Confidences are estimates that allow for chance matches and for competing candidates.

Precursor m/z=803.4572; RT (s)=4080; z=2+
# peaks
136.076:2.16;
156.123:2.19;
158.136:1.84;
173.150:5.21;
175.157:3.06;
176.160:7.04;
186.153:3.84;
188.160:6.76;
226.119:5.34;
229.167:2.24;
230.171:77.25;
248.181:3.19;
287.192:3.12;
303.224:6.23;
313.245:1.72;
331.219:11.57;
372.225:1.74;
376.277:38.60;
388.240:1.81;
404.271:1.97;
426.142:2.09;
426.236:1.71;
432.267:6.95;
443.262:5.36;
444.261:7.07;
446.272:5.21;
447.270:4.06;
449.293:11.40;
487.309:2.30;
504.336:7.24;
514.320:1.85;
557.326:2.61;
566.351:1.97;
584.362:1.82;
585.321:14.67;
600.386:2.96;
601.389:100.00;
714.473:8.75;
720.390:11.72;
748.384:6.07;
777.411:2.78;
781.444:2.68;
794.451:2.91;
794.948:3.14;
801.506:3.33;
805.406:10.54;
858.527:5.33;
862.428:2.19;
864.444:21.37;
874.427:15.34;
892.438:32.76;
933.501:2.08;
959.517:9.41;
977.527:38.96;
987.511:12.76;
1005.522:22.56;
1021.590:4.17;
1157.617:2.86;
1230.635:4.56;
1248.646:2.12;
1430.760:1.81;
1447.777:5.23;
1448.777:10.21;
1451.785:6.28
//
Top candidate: (tmt)-TTH(ox)YGSLPQK(tmt) (prob. 90%)
Calculated mass: 1604.8928 Da | Share of listed intensity explained: 79% | Bond coverage: 9 of 9 | Source protein: Myelin basic protein (Mbp, P04370) | Species: Mus musculus | Neutral mass: 1604.900 Da
Fragment annotation: 136.08 = immonium Y | 226.12 = internal-PQ | 230.17 = cleaved tag | 303.22 = a1+ | 331.22 = b1+ | 376.28 = y1+ | 404.27 = a2+ | 426.24 = internal-SLPQ | 432.27 = b2+ | 487.31 = y2-NH3+ | 504.34 = y2+ | 557.33 = a3+ | 584.36 = y3-NH3+ | 585.32 = b3+ | 601.39 = y3+ | 714.47 = y4+ | 720.39 = a4+ | 748.38 = b4+ | 777.41 = a5+ | 794.45 = parent-H2O++ | 794.95 = parent-NH3++ | 801.51 = y5+ | 805.41 = b5+ | 858.53 = y6+ | 864.44 = a6+ | 874.43 = b6-H2O+ | 892.44 = b6+ | 977.53 = a7+ | 987.51 = b7-H2O+ | 1005.52 = b7+ | 1021.59 = y7+ | 1157.62 = y8-NH3+ | 1230.64 = b9+

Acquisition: Source organism: Mus musculus. Protease used: trypsin. Measured on Orbitrap Fusion Lumos.